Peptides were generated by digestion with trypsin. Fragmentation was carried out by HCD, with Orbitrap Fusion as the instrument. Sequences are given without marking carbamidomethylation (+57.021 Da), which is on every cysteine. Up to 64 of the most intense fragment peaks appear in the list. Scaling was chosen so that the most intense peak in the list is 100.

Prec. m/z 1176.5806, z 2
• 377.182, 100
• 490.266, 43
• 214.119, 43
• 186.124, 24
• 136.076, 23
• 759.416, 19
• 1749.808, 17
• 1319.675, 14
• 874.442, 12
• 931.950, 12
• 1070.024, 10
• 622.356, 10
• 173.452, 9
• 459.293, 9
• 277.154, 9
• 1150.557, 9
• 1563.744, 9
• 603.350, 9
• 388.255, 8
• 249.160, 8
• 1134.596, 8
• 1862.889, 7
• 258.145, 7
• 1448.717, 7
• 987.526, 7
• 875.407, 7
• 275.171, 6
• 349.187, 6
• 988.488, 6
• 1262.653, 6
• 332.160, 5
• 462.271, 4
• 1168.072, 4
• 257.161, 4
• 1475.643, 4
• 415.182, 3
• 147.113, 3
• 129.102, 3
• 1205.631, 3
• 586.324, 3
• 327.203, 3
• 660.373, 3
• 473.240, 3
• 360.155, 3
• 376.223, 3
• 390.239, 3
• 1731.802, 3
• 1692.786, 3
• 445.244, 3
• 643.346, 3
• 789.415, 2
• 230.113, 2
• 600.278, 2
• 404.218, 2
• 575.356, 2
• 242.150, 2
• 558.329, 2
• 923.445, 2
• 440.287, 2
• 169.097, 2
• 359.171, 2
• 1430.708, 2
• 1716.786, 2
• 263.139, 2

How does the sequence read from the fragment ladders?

Precursor m/z = 1176.5806, charge = 2+, neutral mass = 2351.147 Da.

For the y series, read from the C-terminus and start from water plus a proton (19.018):
y1 147.113: +128.095 = K
y2 275.171: +128.058 = Q
y3 388.255: +113.084 = L/I
y4 459.293: +71.038 = A
y5 622.356: +163.063 = Y
y6 759.416: +137.060 = H
y7 874.442: +115.026 = D
y8 987.526: +113.084 = L/I
y9 1134.596: +147.070 = F
y10 1205.631: +71.035 = A
y11 1262.653: +57.022 = G
y12 1319.675: +57.022 = G
y13 1448.717: +129.042 = E
y14 1563.744: +115.027 = D
y15 1692.786: +129.042 = E
y16 1749.808: +57.022 = G
y17 1862.889: +113.081 = L/I
Intact peptide (MH+) less the final y ion: 489.26 = residues not identified by this step

b series, N-terminal end first, starting from the mass of a proton (1.007):
b2 214.119: +213.112 = a gap that fits G + R, or N + V (order open)
b3 377.182: +163.063 = Y
b4 490.266: +113.084 = L/I
b5 603.350: +113.084 = L/I
b6 660.373: +57.023 = G
b7 789.415: +129.042 = E

Combined: {213.112}YLLGEDEGGAFLDHYALQK. These steps give only the mass of each gap. L stands for leucine or isoleucine, which have the same mass.

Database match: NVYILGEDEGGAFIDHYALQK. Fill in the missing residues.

- NV: calculated 213.111, observed 213.112
The whole peptide comes to 2351.143 Da, against 2351.147 measured.

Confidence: confident, 99%
Annotated peaks: 129.102 y1-H2O+; 136.076 Imm-Y; 147.113 y1+; 186.124 a2+; 214.119 b2+; 242.150 internal LQ; 249.160 internal YI-CO; 257.161 y2-H2O+; 258.145 y2-NH3+; 263.139 internal VY; 275.171 y2+; 277.154 internal YI; 349.187 a3+; 359.171 b3-H2O+; 360.155 b3-NH3+; 376.223 internal VYI; 377.182 b3+; 388.255 y3+; 390.239 internal YIL; 415.182 internal LGED; 459.293 y4+; 462.271 a4+; 473.240 b4-NH3+; 490.266 b4+; 575.356 a5+; 586.324 b5-NH3+; 603.350 b5+; 622.356 y5+; 643.346 b6-NH3+; 660.373 b6+; 759.416 y6+; 789.415 b7+; 874.442 y7+; 875.407 y16++; 923.445 y17-NH3++; 931.950 y17++; 987.526 y8+; 988.488 y18++; 1070.024 y19++; 1134.596 y9+; 1168.072 precursor-NH3++; 1205.631 y10+; 1262.653 y11+; 1319.675 y12+; 1430.708 y13-H2O+; 1448.717 y13+; 1563.744 y14+; 1692.786 y15+; 1731.802 y16-H2O+; 1749.808 y16+; 1862.889 y17+